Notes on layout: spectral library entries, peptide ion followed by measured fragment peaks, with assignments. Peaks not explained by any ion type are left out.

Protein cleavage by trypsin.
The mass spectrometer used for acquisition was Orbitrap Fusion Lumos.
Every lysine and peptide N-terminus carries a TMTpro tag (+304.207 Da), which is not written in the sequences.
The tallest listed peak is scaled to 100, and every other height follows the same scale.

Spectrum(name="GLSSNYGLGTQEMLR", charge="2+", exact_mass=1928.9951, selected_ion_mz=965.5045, data=[(175.118, 69, "y1"), (258.107, 14, "int(QE)"), (271.175, 20, "y2-NH3"), (305.213, 26, "cleaved tag"), (334.241, 11, "a1"), (362.235, 80, "b1"), (402.216, 11, "y3-NH3"), (416.176, 12, "int(GTQE)"), (419.242, 61, "y3"), (447.324, 41, "a2"), (475.319, 72, "b2"), (534.356, 12, "a3"), (548.284, 17, "y4"), (562.352, 42, "b3"), (621.388, 9, "a4"), (649.384, 30, "b4"), (676.344, 19, "y5"), (735.432, 10, "a5"), (763.425, 70, "b5"), (777.391, 13, "y6"), (817.382, 8, "y7-NH3"), (834.412, 49, "y7"), (898.492, 25, "a6"), (926.488, 54, "b6"), (947.497, 33, "y8"), (956.497, 54, "precursor-H2O 2+"), (956.990, 90, "precursor-NH3 2+"), (983.508, 57, "b7"), (1004.517, 76, "y9"), (1068.597, 17, "a8"), (1096.595, 47, "b8"), (1153.616, 21, "b9"), (1167.579, 40, "y10"), (1254.656, 12, "b10"), (1264.600, 19, "y11-NH3"), (1281.624, 50, "y11"), (1368.656, 56, "y12"), (1382.720, 9, "b11"), (1455.687, 100, "y13"), (1511.761, 11, "b12"), (1568.773, 37, "y14")])
Conf.: 0.99

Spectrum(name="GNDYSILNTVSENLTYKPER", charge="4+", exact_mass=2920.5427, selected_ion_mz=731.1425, data=[(136.075, 39, "imm. Y"), (175.118, 9, "y1"), (198.086, 8, "int(NT-H2O)"), (216.097, 13, "int(NT)"), (228.133, 8, "int(LN)"), (305.213, 7, "cleaved tag"), (311.170, 9, "int(LNT-H2O)"), (329.181, 10, "int(LNT)"), (384.186, 7, "y3-NH3"), (401.213, 34, "y3"), (417.261, 12, "y4 2+"), (476.278, 13, "b2"), (498.792, 9, "y5 2+"), (549.316, 12, "y6 2+"), (591.305, 94, "b3"), (605.860, 6, "y7 2+"), (662.879, 18, "y8 2+"), (727.400, 14, "y9 2+"), (754.367, 36, "b4"), (770.916, 79, "y10 2+"), (813.405, 8, "a5"), (820.450, 53, "y11 2+"), (823.388, 100, "b5-H2O"), (841.399, 100, "b5"), (870.974, 34, "y12 2+"), (918.988, 15, "y13-H2O 2+"), (919.485, 37, "y13-NH3 2+"), (927.995, 48, "y13 2+"), (954.483, 61, "b6"), (976.026, 22, "y14-NH3 2+"), (1067.563, 15, "b7"), (1097.624, 15, "y6"), (1540.828, 14, "y10")])
Conf.: 0.99

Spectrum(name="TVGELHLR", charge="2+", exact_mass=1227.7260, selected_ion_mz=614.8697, data=[(271.176, 8, "y2-NH3"), (288.203, 14, "y2"), (305.214, 16, "cleaved tag"), (406.262, 25, "b1"), (408.235, 30, "y3-NH3"), (425.262, 18, "y3"), (437.214, 6, "int(GELH)"), (471.271, 45, "b6 2+"), (505.332, 12, "b2"), (521.319, 13, "y4-NH3"), (527.814, 13, "b7 2+"), (538.346, 74, "y4"), (562.352, 9, "b3"), (605.863, 16, "precursor-H2O 2+"), (606.357, 51, "precursor-NH3 2+"), (663.400, 15, "a4"), (691.394, 85, "b4"), (707.382, 10, "y6-NH3"), (724.408, 25, "y6"), (776.486, 12, "a5"), (804.477, 100, "b5"), (806.449, 6, "y7-NH3"), (823.476, 30, "y7"), (913.539, 12, "a6"), (941.537, 32, "b6")])
Conf.: 0.99

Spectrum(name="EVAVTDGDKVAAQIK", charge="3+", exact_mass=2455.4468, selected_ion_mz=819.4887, data=[(305.214, 28, "cleaved tag"), (406.261, 10, "a1"), (434.257, 83, "b1"), (451.320, 100, "y1"), (505.331, 7, "a2"), (533.325, 55, "b2"), (564.403, 50, "y2"), (604.362, 67, "b3"), (674.453, 7, "y3-H2O"), (675.437, 11, "y3-NH3"), (683.456, 45, "y7 2+"), (692.464, 38, "y3"), (703.430, 56, "b4"), (762.431, 41, "b9 2+"), (763.501, 54, "y4"), (769.481, 51, "y9 2+"), (811.966, 53, "b10 2+"), (813.820, 25, "precursor-NH3 3+"), (834.535, 76, "y5"), (847.485, 42, "b11 2+"), (847.986, 52, "b11 2+ iso1"), (877.519, 24, "y11 2+"), (919.504, 60, "b6"), (927.051, 9, "y12 2+"), (933.606, 17, "y6"), (947.033, 32, "b13 2+"), (962.565, 13, "y13 2+"), (963.072, 22, "y13 2+ iso1"), (1003.577, 15, "b14 2+"), (1004.075, 36, "b14 2+ iso1"), (1012.110, 13, "y14 2+"), (1012.602, 22, "y14 2+ iso1"), (1091.551, 36, "b8"), (1365.905, 7, "y7"), (1754.038, 7, "y11")])
Conf.: 0.99

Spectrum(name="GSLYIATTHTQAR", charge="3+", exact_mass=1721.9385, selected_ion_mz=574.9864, data=[(136.075, 24, "imm. Y"), (175.118, 13, "y1"), (230.113, 2, "int(TQ)"), (239.114, 2, "int(TH)"), (249.160, 2, "int(LY-CO)"), (277.154, 2, "int(LY)"), (297.659, 4, "y5-H2O 2+"), (305.214, 2, "cleaved tag"), (306.663, 7, "y5 2+"), (348.183, 3, "y6-H2O 2+"), (357.188, 4, "y6 2+"), (362.235, 2, "b1"), (374.214, 4, "y3"), (407.711, 4, "y7 2+"), (443.230, 4, "y8 2+"), (449.268, 17, "b2"), (475.261, 15, "y4"), (534.356, 9, "a3"), (562.351, 57, "b3"), (612.320, 18, "y5"), (695.357, 2, "y6-H2O"), (697.417, 9, "a4"), (713.368, 17, "y6"), (725.414, 63, "b4"), (797.390, 2, "y7-NH3"), (814.415, 25, "y7"), (838.496, 10, "b5"), (867.443, 5, "y8-H2O"), (868.434, 2, "y8-NH3"), (885.451, 32, "y8"), (909.536, 5, "b6"), (992.562, 100, "b7-H2O"), (998.537, 10, "y9"), (1161.596, 4, "y10")])
Conf.: 0.99

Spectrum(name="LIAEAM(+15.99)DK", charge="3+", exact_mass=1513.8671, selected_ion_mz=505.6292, data=[(201.087, 9, "int(AE)"), (219.079, 4, "int(AM(+15.99))"), (226.163, 4, "y1 2+"), (305.214, 26, "cleaved tag"), (325.195, 27, "y3-CH4SO 2+"), (357.195, 9, "y3 2+"), (390.304, 17, "a1"), (418.298, 78, "b1"), (451.320, 88, "y1"), (484.298, 9, "precursor-CH4SO 3+"), (503.388, 7, "a2"), (531.382, 100, "b2"), (566.346, 90, "y2"), (602.419, 77, "b3"), (649.386, 13, "y3-CH4SO"), (703.466, 12, "a4"), (713.382, 10, "y3"), (720.422, 10, "y4-CH4SO"), (731.461, 82, "b4"), (784.491, 5, "b5-H2O"), (802.498, 28, "b5"), (849.467, 4, "y5-CH4SO")])
Conf.: 0.99